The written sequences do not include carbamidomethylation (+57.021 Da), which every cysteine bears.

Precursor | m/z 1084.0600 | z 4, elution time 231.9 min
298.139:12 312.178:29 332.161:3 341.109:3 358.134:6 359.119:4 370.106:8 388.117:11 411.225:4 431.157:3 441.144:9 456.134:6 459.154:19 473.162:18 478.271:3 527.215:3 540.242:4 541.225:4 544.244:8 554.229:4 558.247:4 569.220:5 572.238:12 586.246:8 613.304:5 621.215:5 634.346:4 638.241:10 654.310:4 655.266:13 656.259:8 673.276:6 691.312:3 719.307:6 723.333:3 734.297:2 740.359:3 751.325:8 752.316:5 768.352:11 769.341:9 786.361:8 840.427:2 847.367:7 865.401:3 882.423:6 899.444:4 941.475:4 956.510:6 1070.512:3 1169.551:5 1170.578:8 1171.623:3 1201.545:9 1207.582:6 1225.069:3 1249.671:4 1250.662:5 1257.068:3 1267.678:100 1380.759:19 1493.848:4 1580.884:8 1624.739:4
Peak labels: {"312.178": "y2", "341.109": "NED-H2O internal", "358.134": "NNE internal", "359.119": "NED internal", "473.162": "NNED internal", "613.304": "y5", "634.346": "y11^2", "1249.671": "y11-H2O", "1250.662": "y11-NH3", "1267.678": "y11", "1380.759": "y12", "1493.848": "y13", "1580.884": "y14"}
Candidates:
1) [Acetyl]-VRFFDEESYSLLRKAQRNNEDISIIPPLFTVSVDHR (confidence 60%)
2) something unlisted (confidence 40%)
Precursor neutral mass: 4332.211 Da

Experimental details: Material from Homo sapiens was analysed. Conditions of this sample: material: eutopic endometrial stromal cells; method: SILAC spike-in standard, Q Exactive LC-MS/MS. Fragmentation was carried out by HCD.